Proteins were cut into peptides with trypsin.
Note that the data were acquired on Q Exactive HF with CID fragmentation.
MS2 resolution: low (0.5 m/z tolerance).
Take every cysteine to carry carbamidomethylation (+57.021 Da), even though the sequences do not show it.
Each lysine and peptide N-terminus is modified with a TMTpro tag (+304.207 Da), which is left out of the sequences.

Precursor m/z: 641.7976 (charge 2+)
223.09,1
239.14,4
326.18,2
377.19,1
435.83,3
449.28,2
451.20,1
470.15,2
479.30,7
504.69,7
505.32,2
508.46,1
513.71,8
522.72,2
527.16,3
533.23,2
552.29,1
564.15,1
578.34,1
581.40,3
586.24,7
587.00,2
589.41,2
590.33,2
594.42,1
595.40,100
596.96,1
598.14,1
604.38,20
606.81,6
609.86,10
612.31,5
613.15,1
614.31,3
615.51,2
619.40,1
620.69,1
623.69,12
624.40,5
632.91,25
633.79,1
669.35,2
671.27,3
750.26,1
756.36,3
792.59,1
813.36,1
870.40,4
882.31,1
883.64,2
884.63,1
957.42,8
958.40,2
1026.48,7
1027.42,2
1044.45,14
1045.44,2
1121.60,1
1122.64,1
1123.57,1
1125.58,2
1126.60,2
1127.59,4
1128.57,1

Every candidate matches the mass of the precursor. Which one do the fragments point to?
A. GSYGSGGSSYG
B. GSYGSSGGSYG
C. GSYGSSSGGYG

Option A.

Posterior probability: 99%
Ions assigned: {"239.14": "y2", "326.18": "y3", "527.16": "y6", "612.31": "b3", "613.15": "b3 13C", "614.31": "y7", "632.91": "parent-H2O++", "669.35": "b4", "671.27": "y8", "756.36": "b5", "870.40": "b7", "957.42": "b8", "958.40": "b8 13C", "1026.48": "b9-H2O", "1027.42": "b9-H2O 13C", "1044.45": "b9", "1045.44": "b9 13C"}